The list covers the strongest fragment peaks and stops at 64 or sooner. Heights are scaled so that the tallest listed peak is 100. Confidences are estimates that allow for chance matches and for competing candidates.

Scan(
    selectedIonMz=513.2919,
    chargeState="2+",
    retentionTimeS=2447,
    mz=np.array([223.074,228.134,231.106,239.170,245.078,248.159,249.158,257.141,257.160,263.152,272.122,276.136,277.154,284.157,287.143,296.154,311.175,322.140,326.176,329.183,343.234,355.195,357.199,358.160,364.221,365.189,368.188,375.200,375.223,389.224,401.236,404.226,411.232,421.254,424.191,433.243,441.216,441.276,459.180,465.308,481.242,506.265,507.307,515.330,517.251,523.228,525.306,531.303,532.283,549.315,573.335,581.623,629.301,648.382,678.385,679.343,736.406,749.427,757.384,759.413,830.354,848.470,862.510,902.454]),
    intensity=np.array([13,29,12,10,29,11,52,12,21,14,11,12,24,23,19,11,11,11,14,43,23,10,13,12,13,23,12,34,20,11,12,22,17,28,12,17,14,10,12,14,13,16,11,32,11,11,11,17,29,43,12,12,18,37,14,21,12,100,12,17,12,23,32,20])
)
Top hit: YLTVQFVR - 0.99
Molecular formula: C49H76N12O12
Monoisotopic mass: 1024.5706 Da
Explained intensity: 40%
Bond coverage: 5 of 7
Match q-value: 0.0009
Neutral mass: 1024.569 Da
Peaks accounted for: 749.427 = y6 | 249.158 = a2 | 549.315 = y4 | 329.183 = int. TVQ | 648.382 = y5 | 375.200 = int. VQF | 862.510 = y7 | 532.283 = y4-17 | 421.254 = y3 | 277.154 = b2 | 404.226 = y3-17 | 257.160 = y2-17 | 375.223 = y6(2+) | 531.303 = y4-18

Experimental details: The material is from Arabidopsis thaliana. Conditions of this sample: extract: IgG bead affinity purification, in-gel tryptic digest. Peptides were generated by digestion with trypsin. Data were collected on maXis.